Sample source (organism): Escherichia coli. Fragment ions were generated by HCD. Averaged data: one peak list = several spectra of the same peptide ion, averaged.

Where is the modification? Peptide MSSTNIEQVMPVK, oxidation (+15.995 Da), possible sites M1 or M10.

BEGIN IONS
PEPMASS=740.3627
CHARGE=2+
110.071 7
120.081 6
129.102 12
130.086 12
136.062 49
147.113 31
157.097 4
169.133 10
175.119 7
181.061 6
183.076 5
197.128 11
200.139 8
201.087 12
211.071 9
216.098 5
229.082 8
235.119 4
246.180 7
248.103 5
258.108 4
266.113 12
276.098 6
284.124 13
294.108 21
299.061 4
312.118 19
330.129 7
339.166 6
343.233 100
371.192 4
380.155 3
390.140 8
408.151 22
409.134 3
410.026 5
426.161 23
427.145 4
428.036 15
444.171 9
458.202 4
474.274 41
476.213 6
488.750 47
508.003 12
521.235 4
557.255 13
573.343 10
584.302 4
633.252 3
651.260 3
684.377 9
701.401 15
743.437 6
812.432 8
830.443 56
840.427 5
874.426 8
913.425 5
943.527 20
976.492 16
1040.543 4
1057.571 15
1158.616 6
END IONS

Evidence: y4+ at 474.274, y7+ at 830.443 and y8+ at 943.527. Fits M1. Does not fit M10. The site turns out to be M1: M[Oxidation]SSTNIEQVMPVK.

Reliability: 99%
Identified fragments: 343.233 -> y3+, 830.443 -> y7+, 474.274 -> y4+, 147.113 -> y1+, 294.108 -> a3+, 943.527 -> y8+, 701.401 -> y6+, 1057.571 -> y9+, 129.102 -> y1-H2O+, 130.086 -> y1-NH3+, 197.128 -> int PV, 573.343 -> y5+, 169.133 -> int PV-CO, 684.377 -> y6-NH3+, 812.432 -> y7-H2O+, 246.180 -> y2+, 1158.616 -> y10+, 216.098 -> int TN, 1040.543 -> y9-NH3+, 371.192 -> int IEQ, 258.108 -> b3-CH4SO+, 633.252 -> b6-NH3+